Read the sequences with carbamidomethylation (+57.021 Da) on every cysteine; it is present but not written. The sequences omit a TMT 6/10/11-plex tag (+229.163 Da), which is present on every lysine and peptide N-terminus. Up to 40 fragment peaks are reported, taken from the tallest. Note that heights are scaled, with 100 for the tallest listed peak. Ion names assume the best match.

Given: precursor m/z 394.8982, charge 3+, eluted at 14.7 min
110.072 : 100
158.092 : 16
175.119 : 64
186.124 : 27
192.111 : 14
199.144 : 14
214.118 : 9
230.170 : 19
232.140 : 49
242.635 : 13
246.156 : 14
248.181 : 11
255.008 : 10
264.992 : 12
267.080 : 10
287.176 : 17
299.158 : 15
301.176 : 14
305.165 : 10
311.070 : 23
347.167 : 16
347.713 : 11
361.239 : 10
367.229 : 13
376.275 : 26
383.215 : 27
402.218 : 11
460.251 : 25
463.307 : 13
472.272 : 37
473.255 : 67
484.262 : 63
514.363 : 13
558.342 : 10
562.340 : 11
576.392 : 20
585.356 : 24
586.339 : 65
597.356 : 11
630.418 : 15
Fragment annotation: 175.119 y1 +R; 246.156 y2 +A; 383.215 y3 +H; 192.111 y3^2; 484.262 y4 +T; 242.635 y4^2; 402.218 b2 +DG; 473.255 b3 +A; 586.339 b4 +L; 158.092 y1-NH3; 558.342 a4; 110.072 H immonium; 230.170 whole tag
Match: DGALITHAR
Assignment confidence: 0.99
Theoretical neutral mass: 1181.6720 Da
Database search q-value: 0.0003
Order not fixed by the main ion series: D1-G2

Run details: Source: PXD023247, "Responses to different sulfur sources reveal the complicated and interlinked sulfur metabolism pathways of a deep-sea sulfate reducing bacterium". The sample derives from Oceanidesulfovibrio marinus. Experimental condition: run type: fraction series; strain: CS1; material: cells. Enzyme: trypsin. Spectra were recorded on Q Exactive Plus using HCD fragmentation.